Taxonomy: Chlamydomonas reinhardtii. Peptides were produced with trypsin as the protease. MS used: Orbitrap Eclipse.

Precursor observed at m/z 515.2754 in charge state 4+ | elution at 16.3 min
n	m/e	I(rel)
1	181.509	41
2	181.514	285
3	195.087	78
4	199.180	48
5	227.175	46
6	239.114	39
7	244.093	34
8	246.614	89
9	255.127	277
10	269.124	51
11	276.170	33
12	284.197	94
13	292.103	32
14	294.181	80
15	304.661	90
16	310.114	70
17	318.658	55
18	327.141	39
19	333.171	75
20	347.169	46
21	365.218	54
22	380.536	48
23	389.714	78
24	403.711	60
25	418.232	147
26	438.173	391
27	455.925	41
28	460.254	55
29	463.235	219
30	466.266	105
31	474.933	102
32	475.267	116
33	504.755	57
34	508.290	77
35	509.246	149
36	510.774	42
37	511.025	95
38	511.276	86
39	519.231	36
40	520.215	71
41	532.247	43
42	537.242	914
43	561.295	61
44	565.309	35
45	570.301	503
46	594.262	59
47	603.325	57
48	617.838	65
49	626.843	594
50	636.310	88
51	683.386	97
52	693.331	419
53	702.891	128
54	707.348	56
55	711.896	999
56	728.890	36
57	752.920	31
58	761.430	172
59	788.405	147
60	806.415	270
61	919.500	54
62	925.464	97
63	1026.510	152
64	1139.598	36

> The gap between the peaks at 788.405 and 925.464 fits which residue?
That is a gap of 137.059, so it matches histidine (H) (residue mass 137.059).

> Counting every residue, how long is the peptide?
19 residues.

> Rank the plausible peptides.
GHDQVVGLLLTHNAHTAFK
Conf.: 99%

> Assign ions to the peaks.
| m/z | ion |
|---|---|
| 195.087 | b2 |
| 199.180 | int LL-CO |
| 227.175 | int LL |
| 239.114 | int TH |
| 244.093 | int DQ |
| 269.124 | b5²⁺ |
| 276.170 | y2-H2O |
| 284.197 | int GLL |
| 292.103 | b3-H2O |
| 294.181 | y2 |
| 310.114 | b3 |
| 318.658 | b6²⁺ |
| 347.169 | b7²⁺ |
| 365.218 | y3 |
| 380.536 | y10³⁺ |
| 403.711 | b8²⁺ |
| 418.232 | y11³⁺ |
| 438.173 | b4 |
| 455.925 | y12³⁺ |
| 460.254 | b9²⁺ |
| 463.235 | y8²⁺ |
| 466.266 | y4 |
| 474.933 | y13³⁺ |
| 475.267 | y13³⁺ isotope |
| 504.755 | y9-H2O²⁺ |
| 509.246 | a5 |
| 510.774 | p-H2O⁴⁺ |
| 511.025 | p-NH3⁴⁺ |
| 511.276 | p-NH3⁴⁺ isotope |
| 519.231 | b5-H2O |
| 520.215 | b5-NH3 |
| 537.242 | b5 |
| 561.295 | y10-H2O²⁺ |
| 570.301 | y10²⁺ |
| 603.325 | y5 |
| 617.838 | y11-H2O²⁺ |
| 626.843 | y11²⁺ |
| 636.310 | b6 |
| 683.386 | y12²⁺ |
| 693.331 | b7 |
| 702.891 | y13-H2O²⁺ |
| 711.896 | y13²⁺ |
| 752.920 | y14-NH3²⁺ |
| 761.430 | y14²⁺ |
| 788.405 | y7 |
| 806.415 | b8 |
| 919.500 | b9 |
| 925.464 | y8 |
| 1026.510 | y9 |
| 1139.598 | y10 |

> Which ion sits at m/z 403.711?
m/z 403.711 is due to b8²⁺, that is, the first 8 residues (GHDQVVGL), charge 2+.

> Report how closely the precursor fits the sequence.
The deviation from the calculated m/z of 515.2774 is -4.0 ppm.

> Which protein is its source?
Axonemal inner arm dynein I1/f subunit (FAP120, A8I2N3), residues 136 to 154.